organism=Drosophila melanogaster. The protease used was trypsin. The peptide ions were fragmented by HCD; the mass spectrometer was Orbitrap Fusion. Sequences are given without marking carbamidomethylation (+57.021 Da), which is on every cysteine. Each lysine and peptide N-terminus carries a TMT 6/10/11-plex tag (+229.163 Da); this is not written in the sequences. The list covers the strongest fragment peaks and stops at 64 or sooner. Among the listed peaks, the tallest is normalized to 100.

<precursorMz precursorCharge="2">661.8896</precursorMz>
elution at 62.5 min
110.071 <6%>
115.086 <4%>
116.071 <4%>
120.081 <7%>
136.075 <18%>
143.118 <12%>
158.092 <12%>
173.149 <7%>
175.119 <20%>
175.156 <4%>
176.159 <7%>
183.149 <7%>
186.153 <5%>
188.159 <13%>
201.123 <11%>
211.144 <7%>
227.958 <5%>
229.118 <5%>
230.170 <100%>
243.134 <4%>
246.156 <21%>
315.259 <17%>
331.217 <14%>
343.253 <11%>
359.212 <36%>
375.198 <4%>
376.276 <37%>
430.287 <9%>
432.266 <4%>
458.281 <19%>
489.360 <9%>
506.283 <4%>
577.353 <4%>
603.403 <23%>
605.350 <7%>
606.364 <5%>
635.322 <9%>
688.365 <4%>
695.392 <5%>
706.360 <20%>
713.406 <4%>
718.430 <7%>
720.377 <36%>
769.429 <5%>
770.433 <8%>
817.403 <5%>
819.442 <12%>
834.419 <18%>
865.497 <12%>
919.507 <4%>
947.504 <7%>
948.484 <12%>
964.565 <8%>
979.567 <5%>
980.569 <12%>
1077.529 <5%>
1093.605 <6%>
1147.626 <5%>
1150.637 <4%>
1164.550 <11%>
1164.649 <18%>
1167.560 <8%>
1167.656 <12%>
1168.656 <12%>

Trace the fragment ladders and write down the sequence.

For precursor m/z 661.8896 and charge 2+: neutral mass 1321.765 Da.

Starting from water plus a proton (19.018), the y series reads from the C-terminus:
y1 376.276: +357.258 = K(+229.16)
y2 489.360: +113.084 = L/I
y3 603.403: +114.043 = N
y4 718.430: +115.027 = D
y5 865.497: +147.067 = F
y6 964.565: +99.068 = V
Beyond the last y ion, up to the whole peptide (MH+): 358.21 = E with the terminal +229.16

The b series is read from the N-terminus and starts from a proton (1.007):
b1 359.212: +358.205 = E with the terminal +229.16
b2 458.281: +99.069 = V
b3 605.350: +147.069 = F
b4 720.377: +115.027 = D
b5 834.419: +114.042 = N
b6 947.504: +113.085 = L/I
Step from the final b ion to the whole peptide (MH+ - H2O): 357.26 = K(+229.16)

It matches EVFDNLK, which is 1321.765 Da by calculation. The steps do not tell L from I, so the letters chosen there are not shown by the ladders.

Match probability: 99%
Fragment annotation:
m/z 120.081: Imm-F
m/z 230.170: intact tag
m/z 331.217: a1+
m/z 359.212: b1+
m/z 376.276: y1+
m/z 430.287: a2+
m/z 458.281: b2+
m/z 489.360: y2+
m/z 577.353: a3+
m/z 603.403: y3+
m/z 605.350: b3+
m/z 718.430: y4+
m/z 720.377: b4+
m/z 834.419: b5+
m/z 865.497: y5+
m/z 919.507: a6+
m/z 947.504: b6+
m/z 964.565: y6+